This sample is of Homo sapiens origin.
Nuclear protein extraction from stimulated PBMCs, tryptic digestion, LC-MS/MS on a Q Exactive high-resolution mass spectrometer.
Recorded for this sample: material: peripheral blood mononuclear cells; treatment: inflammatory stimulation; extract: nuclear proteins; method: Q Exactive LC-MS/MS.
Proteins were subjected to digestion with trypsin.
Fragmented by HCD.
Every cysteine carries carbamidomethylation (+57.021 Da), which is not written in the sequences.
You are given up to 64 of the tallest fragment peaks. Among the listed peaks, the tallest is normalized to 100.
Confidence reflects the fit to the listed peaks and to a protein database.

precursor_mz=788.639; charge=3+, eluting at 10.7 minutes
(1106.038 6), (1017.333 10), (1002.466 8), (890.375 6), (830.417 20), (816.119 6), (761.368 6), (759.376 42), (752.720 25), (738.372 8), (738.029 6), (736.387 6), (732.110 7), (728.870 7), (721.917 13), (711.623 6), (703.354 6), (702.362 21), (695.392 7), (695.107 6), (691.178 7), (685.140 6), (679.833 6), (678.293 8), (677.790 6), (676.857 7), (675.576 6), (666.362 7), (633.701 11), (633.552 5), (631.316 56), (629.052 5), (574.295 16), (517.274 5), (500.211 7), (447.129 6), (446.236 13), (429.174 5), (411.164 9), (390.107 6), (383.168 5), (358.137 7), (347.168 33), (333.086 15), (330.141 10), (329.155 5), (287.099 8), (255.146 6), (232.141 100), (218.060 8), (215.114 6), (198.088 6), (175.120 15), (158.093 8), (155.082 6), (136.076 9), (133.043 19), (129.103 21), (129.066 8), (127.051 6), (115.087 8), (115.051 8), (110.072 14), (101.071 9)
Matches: {"AAGGGDAGDDDDAGGCGDAGAGGAVN(+0.98)GR": "very high, 99%"}
PTMs: deamidation on N26 | Molecular formula: C87H134N32O44S | Theoretical neutral mass: 2362.8952 Da | Intensity explained: 60% | Bonds covered: 13 of 27 | Neutral mass: 2362.895 Da | Order not fixed by the main ion series: A1-D6, G8-D12, A13-C16, G17-D18, G20-A21
Fragment matches:
232.141	y2+
631.316	y7+
759.376	y9+
347.168	y3+
830.417	y10+
133.043	Imm-C(cam)
574.295	y6+
333.086	int CGD
175.120	y1+
446.236	y4+
1017.333	b12+
330.141	y3-NH3+
101.071	int AG-CO
411.164	b6-H2O+
287.099	int GGGD
1002.466	y12+
115.051	int GG
158.093	y1-NH3+
218.060	int GC
115.087	a2+
129.066	int AG
500.211	b7+
215.114	y2-NH3+
390.107	int GCGD
517.274	y5+
429.174	b6+
329.155	y3-H2O+